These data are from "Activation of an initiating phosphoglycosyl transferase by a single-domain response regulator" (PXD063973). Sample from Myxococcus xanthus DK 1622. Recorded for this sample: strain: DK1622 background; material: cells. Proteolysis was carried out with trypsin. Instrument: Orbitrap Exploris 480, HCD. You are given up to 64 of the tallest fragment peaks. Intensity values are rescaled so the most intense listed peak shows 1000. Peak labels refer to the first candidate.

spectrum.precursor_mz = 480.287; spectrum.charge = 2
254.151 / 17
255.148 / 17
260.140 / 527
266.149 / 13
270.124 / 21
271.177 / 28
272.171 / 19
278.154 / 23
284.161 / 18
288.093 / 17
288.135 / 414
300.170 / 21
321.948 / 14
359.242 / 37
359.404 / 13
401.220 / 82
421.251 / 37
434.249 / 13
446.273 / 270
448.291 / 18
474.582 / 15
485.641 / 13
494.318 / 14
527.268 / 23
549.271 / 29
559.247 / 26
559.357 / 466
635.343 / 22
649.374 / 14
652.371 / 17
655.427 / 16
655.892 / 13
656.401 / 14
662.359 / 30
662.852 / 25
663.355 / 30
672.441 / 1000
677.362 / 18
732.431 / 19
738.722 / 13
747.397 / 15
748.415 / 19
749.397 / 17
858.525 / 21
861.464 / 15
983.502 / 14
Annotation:
359.24,y3 +ALR
446.27,y4 +S
559.36,y5 +I
672.44,y6 +L
858.53,y7 +W
288.14,b2 +TW
401.22,b3 +L
271.18,y2-NH3
421.25,y7-NH3^2+
270.12,b2-H2O
260.14,a2
300.17,int. WL
Candidates:
- TWLISALR (prob. 99%)
Calculated mass: 958.5600 Da; Share of listed intensity explained: 83%; Cleavages seen: 5 of 7; Source protein: ABC transporter, ATP-binding protein (MXAN_3986, Q1D5A7); Order not fixed by the main ion series: A6-R8